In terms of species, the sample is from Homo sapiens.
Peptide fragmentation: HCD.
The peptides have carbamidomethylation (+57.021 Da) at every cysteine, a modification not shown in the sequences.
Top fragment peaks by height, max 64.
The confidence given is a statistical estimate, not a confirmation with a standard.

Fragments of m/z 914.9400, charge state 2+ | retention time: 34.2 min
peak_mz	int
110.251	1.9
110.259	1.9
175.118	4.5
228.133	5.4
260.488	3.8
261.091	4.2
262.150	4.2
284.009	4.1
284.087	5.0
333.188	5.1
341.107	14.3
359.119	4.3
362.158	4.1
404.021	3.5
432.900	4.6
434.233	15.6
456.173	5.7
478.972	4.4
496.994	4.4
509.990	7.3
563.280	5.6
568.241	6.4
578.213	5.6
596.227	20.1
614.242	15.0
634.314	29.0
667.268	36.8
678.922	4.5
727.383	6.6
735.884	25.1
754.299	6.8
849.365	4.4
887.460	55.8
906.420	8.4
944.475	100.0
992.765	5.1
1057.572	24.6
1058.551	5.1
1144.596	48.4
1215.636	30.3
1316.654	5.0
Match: [Acetyl]-GDSGPGTASLGPGVAETGTR (99%)
Modifications: acetylation on the N-terminus
Formula: C74H121N23O31
Calculated monoisotopic mass: 1827.8599 Da
Precursor error: +3.0 ppm
Share of listed intensity explained: 84%
Cleavages seen: 12 of 19
Protein match: Scaffold attachment factor B2 (SAFB2, Q14151)
Location: 9-28
Measured neutral mass: 1827.865 Da
Stretches of unproven order: G1-G4, G6-T7, P12-V14, G18-T19
Annotation: y1 = 175.118, int. GVA = 228.133, b3-H2O = 284.087, y3 = 333.188, b4-H2O = 341.107, b4 = 359.119, y4 = 434.233, b5 = 456.173, y5 = 563.280, b7-H2O = 596.227, b7 = 614.242, y6 = 634.314, b8-H2O = 667.268, y16^2 = 735.884, b9-H2O = 754.299, y9 = 887.460, p-NH3^2 = 906.420, y10 = 944.475, y11 = 1057.572, y12 = 1144.596, y13 = 1215.636